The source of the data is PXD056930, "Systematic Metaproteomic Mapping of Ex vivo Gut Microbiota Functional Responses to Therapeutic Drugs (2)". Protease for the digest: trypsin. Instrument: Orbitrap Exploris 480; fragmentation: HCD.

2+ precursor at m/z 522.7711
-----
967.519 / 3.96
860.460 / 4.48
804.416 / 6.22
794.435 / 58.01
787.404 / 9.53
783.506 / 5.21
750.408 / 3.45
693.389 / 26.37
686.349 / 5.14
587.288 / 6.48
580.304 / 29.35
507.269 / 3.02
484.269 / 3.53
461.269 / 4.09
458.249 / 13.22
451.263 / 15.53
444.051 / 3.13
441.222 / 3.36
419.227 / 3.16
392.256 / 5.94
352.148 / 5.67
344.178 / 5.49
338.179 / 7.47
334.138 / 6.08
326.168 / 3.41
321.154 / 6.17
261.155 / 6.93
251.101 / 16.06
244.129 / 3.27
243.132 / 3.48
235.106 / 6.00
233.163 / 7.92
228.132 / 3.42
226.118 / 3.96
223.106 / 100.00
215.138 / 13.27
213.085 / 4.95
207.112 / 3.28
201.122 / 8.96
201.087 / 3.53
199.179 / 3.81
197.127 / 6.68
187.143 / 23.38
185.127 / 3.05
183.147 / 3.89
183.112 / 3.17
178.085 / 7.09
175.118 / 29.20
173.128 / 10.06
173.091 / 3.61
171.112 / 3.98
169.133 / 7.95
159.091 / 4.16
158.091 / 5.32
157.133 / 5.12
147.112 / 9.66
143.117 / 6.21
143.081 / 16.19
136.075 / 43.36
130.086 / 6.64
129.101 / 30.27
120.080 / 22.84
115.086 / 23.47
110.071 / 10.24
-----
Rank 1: SYTLELYR
How sure: secure, 99%
Other candidates: none
Molecular formula: C48H73N11O15 | Theoretical neutral mass: 1043.5288 Da | Error: -1.1 ppm | Explained intensity: 56% | Bond coverage: 6 of 7 | Precursor neutral mass: 1043.528 Da | Residues the ladder does not order: S1-Y2
Marked peaks:
136.075,immonium Y
158.091,y1-NH3
175.118,y1
187.143,internal TL-CO
197.127,internal TL-H2O
215.138,internal TL
223.106,a2
243.132,internal LE
251.101,b2
321.154,y2-NH3
326.168,internal TLE-H2O
334.138,b3-H2O
338.179,y2
344.178,internal TLE
352.148,b3
451.263,y3
580.304,y4
693.389,y5
794.435,y6